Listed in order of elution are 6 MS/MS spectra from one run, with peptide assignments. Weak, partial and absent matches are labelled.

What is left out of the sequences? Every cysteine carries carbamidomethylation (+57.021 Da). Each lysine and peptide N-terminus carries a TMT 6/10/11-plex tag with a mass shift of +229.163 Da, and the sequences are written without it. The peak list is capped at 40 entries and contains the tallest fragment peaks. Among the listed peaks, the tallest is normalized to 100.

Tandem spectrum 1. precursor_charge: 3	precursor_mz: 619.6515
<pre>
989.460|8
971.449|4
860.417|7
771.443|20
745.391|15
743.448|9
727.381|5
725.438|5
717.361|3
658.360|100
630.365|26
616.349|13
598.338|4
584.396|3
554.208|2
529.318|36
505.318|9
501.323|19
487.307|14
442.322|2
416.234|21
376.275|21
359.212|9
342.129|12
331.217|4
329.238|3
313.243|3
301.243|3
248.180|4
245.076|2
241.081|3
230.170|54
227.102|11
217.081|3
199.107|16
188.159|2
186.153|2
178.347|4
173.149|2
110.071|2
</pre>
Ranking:
1. EGLELPEDEE[-18.0106]EK (confidence 0.75)
2. EGLELPEDEEE[-18.0106]K (confidence 0.15)
The site of the modification is ambiguous.
Fragment annotation for the first candidate:
199.107: int(PE-CO)
217.081: int(ED-CO)
227.102: int(PE)
230.170: intact tag
241.081: int(EE[-18.0106])
245.076: int(ED)
331.217: a1
342.129: int(PED)
359.212: b1
376.275: y1
416.234: b2
487.307: y2-H2O
501.323: a3
505.318: y2
529.318: b3
598.338: y3-H2O
616.349: y3
630.365: a4
658.360: b4
727.381: y4-H2O
743.448: a5
745.391: y4
771.443: b5
860.417: y5
971.449: y6-H2O
989.460: y6

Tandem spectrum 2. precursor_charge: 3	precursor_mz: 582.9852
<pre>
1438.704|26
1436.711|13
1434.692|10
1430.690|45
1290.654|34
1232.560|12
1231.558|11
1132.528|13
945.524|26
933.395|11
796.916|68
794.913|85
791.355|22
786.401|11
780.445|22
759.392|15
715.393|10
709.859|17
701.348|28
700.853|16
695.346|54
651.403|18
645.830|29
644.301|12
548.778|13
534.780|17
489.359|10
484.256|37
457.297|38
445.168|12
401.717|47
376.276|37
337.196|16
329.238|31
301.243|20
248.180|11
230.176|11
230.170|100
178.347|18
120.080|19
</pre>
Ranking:
1. VQPYLDEFQK, carrying a sodium ion in place of a proton (+21.982 Da) at an undetermined site (confidence 0.90)
Fragment annotation:
120.080: F immonium
230.170: intact tag
301.243: a1
329.238: b1
376.276: y1
401.717: y4 2+
457.297: b2
645.830: y8 2+
651.403: y3
700.853: y9-H2O 2+
701.348: y9-NH3 2+
709.859: y9 2+
945.524: b6
1290.654: y8

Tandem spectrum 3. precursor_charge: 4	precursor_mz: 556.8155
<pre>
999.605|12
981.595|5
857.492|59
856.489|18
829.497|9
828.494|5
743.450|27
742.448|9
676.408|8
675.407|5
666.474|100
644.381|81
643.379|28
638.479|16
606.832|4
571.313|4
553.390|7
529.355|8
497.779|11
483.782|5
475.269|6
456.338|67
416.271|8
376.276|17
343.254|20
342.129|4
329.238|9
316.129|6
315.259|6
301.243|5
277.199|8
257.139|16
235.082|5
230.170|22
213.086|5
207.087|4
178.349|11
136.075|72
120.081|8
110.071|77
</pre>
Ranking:
1. VSLDVNHFAPD[-18.0106]ELTVK (confidence 0.65)
2. VSLDVNHFAPDELT[-18.0106]VK (confidence 0.20)
3. VSLDVNHFAPDE[-18.0106]LTVK (confidence 0.05)
The site of the modification is ambiguous.
Fragment annotation for the first candidate:
110.071: H immonium
120.081: F immonium
230.170: intact tag
301.243: a1
329.238: b1
376.276: y1
416.271: b2
497.779: b7 2+
529.355: b3
571.313: b8 2+
606.832: b9 2+
644.381: b4
743.450: b5
829.497: a6
857.492: b6

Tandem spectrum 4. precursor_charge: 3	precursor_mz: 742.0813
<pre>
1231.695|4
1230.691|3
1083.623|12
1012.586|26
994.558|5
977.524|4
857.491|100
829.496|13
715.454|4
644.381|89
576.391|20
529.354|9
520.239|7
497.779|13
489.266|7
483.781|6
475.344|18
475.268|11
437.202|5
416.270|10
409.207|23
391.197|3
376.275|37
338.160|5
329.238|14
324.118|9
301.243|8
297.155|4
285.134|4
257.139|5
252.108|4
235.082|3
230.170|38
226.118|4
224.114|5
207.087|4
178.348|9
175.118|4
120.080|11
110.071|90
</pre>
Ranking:
1. VSLDVNHFAPD[-18.0106]ELTVK (confidence 0.80)
2. VSLDVNHFAPDE[-18.0106]LTVK (confidence 0.05)
The site of the modification is ambiguous.
Fragment annotation for the first candidate:
110.071: H immonium
120.080: F immonium
224.114: int(NH-CO)
230.170: intact tag
252.108: int(NH)
257.139: int(HF-CO)
285.134: int(HF)
301.243: a1
324.118: int(PD[-18.0106]E)
329.238: b1
376.275: y1
416.270: b2
437.202: int(PD[-18.0106]EL)
475.344: y2
489.266: b7-NH3 2+
497.779: b7 2+
529.354: b3
576.391: y3
644.381: b4
829.496: a6
857.491: b6
977.524: b7-NH3
994.558: b7
1012.586: y7
1083.623: y8
1230.691: y9
1231.695: y9 iso1

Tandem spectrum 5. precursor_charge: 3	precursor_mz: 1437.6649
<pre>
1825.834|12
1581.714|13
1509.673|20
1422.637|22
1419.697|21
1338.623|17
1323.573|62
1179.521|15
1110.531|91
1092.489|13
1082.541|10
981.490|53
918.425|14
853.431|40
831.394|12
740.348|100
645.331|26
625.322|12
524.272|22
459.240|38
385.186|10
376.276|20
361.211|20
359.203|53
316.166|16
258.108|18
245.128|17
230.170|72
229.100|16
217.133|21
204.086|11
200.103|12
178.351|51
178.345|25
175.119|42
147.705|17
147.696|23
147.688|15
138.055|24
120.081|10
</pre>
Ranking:
1. MYTDIQEPMLNAAQEQFGGNP[+15.9949]FASVGSSSSSGEGTQPSR as its M+3 isotope (confidence 0.60)
2. MYTDIQEPM[+15.9949]LNAAQEQFGGNPFASVGSSSSSGEGTQPSR as its M+3 isotope (confidence 0.25)
The site of the modification is ambiguous.
Fragment annotation for the first candidate:
120.081: F immonium
175.119: y1
200.103: int(AQ)
229.100: int(PM)
230.170: intact tag
258.108: int(QE)
359.203: y3
361.211: b1
524.272: b2
625.322: b3
645.331: y6
740.348: b4
831.394: y8
853.431: b5
918.425: y9
981.490: b6
1082.541: a7
1092.489: y11
1110.531: b7
1179.521: y12
1323.573: y14
1338.623: b9
1422.637: y15
1509.673: y16

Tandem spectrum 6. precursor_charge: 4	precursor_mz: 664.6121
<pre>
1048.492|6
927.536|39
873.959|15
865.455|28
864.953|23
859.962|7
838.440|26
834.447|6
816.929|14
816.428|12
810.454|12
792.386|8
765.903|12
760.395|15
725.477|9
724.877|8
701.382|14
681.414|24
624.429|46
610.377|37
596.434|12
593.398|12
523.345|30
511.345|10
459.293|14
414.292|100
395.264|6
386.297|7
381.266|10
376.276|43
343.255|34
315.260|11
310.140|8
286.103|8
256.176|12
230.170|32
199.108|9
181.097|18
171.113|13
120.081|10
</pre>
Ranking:
1. LAPITSDPTEATAVGAVEASFK, carrying a sodium ion in place of a proton (+21.982 Da) at an undetermined site (confidence 0.90)
Fragment annotation:
120.081: F immonium
171.113: int(AV)
181.097: int(PT-H2O)
199.108: int(PT)
230.170: intact tag
315.260: a1
343.255: b1
376.276: y1
386.297: a2
414.292: b2
511.345: b3
523.345: y2
596.434: a4
610.377: y3
624.429: b4
681.414: y4
725.477: b5
765.903: y13 2+
810.454: y5
816.428: y14 2+
816.929: y14 2+ iso1
864.953: y15 2+
865.455: y15 2+ iso1
927.536: b7

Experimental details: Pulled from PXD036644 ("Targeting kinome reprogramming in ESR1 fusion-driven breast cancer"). Species listed for the study: Homo sapiens and Mus musculus. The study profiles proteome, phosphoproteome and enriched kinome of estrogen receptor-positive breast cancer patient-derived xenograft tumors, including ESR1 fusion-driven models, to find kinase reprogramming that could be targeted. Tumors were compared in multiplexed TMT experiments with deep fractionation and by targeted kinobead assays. Peptides were generated by digestion with trypsin. Precursors were fragmented using HCD; instrument: LTQ Orbitrap.